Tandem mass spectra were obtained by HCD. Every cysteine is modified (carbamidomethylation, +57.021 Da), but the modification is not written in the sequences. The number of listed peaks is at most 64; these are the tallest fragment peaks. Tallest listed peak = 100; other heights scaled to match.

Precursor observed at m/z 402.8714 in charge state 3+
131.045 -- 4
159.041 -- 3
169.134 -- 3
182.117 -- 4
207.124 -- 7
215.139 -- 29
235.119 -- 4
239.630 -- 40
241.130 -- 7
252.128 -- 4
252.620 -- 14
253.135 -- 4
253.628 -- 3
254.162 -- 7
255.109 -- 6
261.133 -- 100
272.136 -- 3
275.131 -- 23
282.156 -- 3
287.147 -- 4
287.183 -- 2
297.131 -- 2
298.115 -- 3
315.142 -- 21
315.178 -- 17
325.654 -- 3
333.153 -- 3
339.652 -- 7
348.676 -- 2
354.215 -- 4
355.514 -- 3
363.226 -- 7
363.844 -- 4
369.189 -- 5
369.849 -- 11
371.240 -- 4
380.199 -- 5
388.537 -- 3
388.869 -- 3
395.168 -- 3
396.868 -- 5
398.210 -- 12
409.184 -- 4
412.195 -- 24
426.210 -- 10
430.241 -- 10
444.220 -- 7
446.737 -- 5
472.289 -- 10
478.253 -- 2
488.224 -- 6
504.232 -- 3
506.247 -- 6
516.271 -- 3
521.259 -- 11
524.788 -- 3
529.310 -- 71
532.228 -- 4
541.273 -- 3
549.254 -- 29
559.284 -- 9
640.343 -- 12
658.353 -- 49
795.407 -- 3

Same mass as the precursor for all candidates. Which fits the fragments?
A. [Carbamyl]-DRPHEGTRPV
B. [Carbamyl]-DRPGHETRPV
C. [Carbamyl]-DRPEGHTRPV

Selected: A, [Carbamyl]-DRPHEGTRPV.

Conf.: near certain
Fragment ions: 131.045: a1 | 159.041: b1 | 207.124: int PH-28 | 215.139: y2 | 235.119: int PH | 254.162: int RP | 275.131: b4^2 | 287.147: a2 | 297.131: b2-18 | 298.115: b2-17 | 315.142: b2 | 315.178: int GTR | 339.652: b5^2 | 354.215: y3-17 | 371.240: y3 | 395.168: b3-17 | 396.868: precursor-18^3 | 398.210: y7^2 | 412.195: b3 | 444.220: int EGTR | 446.737: y8^2 | 472.289: y4 | 488.224: b8-17^2 | 516.271: y9-17^2 | 521.259: a4 | 524.788: y9^2 | 529.310: y5 | 532.228: b4-17 | 549.254: b4 | 640.343: y6-18 | 658.353: y6 | 795.407: y7